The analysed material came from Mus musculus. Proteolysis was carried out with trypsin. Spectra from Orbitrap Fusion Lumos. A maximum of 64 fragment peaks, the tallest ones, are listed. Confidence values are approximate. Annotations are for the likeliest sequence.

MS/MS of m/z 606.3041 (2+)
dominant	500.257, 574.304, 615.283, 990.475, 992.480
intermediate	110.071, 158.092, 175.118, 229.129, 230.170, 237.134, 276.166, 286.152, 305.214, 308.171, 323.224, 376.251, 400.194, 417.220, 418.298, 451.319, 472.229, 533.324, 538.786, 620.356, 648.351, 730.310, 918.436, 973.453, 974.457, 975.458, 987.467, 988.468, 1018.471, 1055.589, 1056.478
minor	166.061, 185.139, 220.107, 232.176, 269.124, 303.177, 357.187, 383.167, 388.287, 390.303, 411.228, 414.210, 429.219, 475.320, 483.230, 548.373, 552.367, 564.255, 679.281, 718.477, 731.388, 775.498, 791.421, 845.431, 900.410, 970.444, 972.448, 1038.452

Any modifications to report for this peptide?
Yes. The peptide carries the following: a TMTpro tag on the N-terminus and oxidation on M4.

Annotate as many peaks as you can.
158.092 y1-NH3, 175.118 y1, 286.152 y2-NH3, 303.177 y2, 305.214 whole tag, 390.303 a1, 400.194 y3-NH3, 417.220 y3, 418.298 b1, 500.257 y4-CH4SO, 533.324 b2, 564.255 y4, 574.304 parent-CH4SO++, 615.283 y5-CH4SO, 620.356 a3, 648.351 b3, 679.281 y5, 730.310 y6-CH4SO, 731.388 b4-CH4SO, 845.431 b5-CH4SO

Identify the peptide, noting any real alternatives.
#1 (tmtpro)-LDDM(ox)NQR - 0.99

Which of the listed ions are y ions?
y1, y2, y3, y4 and y5.